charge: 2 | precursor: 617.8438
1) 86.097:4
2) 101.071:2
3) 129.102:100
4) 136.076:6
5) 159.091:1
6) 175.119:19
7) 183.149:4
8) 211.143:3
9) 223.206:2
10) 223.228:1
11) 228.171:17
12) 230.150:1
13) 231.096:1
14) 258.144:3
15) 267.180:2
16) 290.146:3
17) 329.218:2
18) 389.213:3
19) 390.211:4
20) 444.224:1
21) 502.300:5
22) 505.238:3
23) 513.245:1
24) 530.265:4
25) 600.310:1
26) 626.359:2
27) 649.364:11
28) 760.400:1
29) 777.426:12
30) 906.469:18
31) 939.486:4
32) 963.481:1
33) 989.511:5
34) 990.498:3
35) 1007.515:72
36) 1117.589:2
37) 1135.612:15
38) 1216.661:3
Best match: VKTEQFLVDR [99%]
Modifications: none | Formula: C55H91N15O17 | Explained intensity: 58% | Cleavages seen: 9 of 9 | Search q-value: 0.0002 | From protein: Catalase-peroxidase (katG, A0A2J8CR15) | Residues the ladder does not order: none
Assigned peaks:
1) 86.097:4 = L/I immonium
2) 101.071:2 = Q immonium
3) 129.102:100 = unassigned
4) 136.076:6 = unassigned
5) 159.091:1 = unassigned
6) 175.119:19 = y1
7) 183.149:4 = unassigned
8) 211.143:3 = b2-NH3
9) 223.206:2 = unassigned
10) 223.228:1 = unassigned
11) 228.171:17 = b2
12) 230.150:1 = KT internal
13) 231.096:1 = TE internal
14) 258.144:3 = unassigned
15) 267.180:2 = unassigned
16) 290.146:3 = y2
17) 329.218:2 = b3
18) 389.213:3 = y3
19) 390.211:4 = unassigned
20) 444.224:1 = unassigned
21) 502.300:5 = y4
22) 505.238:3 = unassigned
23) 513.245:1 = unassigned
24) 530.265:4 = unassigned
25) 600.310:1 = unassigned
26) 626.359:2 = unassigned
27) 649.364:11 = y5
28) 760.400:1 = y6-NH3
29) 777.426:12 = y6
30) 906.469:18 = y7
31) 939.486:4 = unassigned
32) 963.481:1 = unassigned
33) 989.511:5 = y8-H2O
34) 990.498:3 = y8-NH3
35) 1007.515:72 = y8
36) 1117.589:2 = unassigned
37) 1135.612:15 = y9
38) 1216.661:3 = unassigned

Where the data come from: The origin of the sample is Verticillium dahliae JR2. Recorded for this sample: strain: JR2; material: mycelium; medium: simulated xylem medium; time: 2 days; extract: GFP pull-down eluate. Digestion was done with trypsin. The instrument in this experiment was Q Exactive HF. Peaks come from MaxQuant's processed lists, in which most multiply charged fragments are given as 1+.